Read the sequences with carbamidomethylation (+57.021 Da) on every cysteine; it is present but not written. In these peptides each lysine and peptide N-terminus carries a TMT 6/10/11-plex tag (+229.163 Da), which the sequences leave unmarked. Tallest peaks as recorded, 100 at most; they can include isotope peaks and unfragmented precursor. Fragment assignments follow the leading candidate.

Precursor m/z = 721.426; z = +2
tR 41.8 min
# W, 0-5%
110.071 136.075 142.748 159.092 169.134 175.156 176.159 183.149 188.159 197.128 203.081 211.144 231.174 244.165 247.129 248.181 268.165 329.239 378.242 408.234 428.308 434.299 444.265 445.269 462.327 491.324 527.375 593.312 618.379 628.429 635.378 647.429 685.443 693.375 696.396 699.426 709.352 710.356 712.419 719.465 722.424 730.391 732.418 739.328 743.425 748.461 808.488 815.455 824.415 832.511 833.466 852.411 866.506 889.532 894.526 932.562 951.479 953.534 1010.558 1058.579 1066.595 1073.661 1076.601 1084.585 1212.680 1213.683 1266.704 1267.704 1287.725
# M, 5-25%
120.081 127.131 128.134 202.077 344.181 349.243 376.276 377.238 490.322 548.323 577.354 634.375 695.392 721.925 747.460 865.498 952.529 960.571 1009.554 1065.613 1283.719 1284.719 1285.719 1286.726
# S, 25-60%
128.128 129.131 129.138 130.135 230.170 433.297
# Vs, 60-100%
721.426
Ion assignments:
376.28	y1+
433.30	y2+
548.32	y3+
695.39	y4+
865.50	y6+
952.53	y7+
1065.61	y8+
377.24	b1+
490.32	b2+
577.35	b3+
634.38	b4+
747.46	b5+
894.53	b6+
1009.55	b7+
349.24	a1+
462.33	a2+
719.47	a5+
712.42	parent-H2O++
721.43	parent++
120.08	Imm-F
230.17	tag ion
127.13	tag reporter
128.13	tag reporter
128.13	tag reporter
129.13	tag reporter
129.14	tag reporter
130.14	tag reporter
231.17	tag ion M+1
378.24	b1+ M+1
434.30	y2+ M+1
491.32	b2+ M+1
635.38	b4+ M+1
696.40	y4+ M+1
721.93	parent++ M+1
722.42	parent++ M+2
748.46	b5+ M+1
866.51	y6+ M+1
953.53	y7+ M+1
1010.56	b7+ M+1
Ranking:
  FLSGIFDGK (confident, 99%)
Mods: only the fixed ones
Formula: C63[13C]8H110N12[15N]2O17
Monoisotopic mass: 1440.8382 Da
Share of listed intensity explained: 77%
Neutral mass: 1440.837 Da
Stretches of unproven order: none

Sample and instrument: The sample was prepared from Chryseobacterium sp. P567. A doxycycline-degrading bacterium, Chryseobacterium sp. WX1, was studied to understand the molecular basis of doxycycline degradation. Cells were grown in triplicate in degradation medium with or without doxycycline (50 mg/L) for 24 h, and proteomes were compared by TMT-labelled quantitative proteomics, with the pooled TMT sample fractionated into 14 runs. Conditions of this sample: strain: WX1; material: cells; time: 24 h; medium: doxycycline degradation medium. Cleaved with trypsin. The peptide ions were fragmented by HCD; the mass spectrometer was Orbitrap Exploris 480.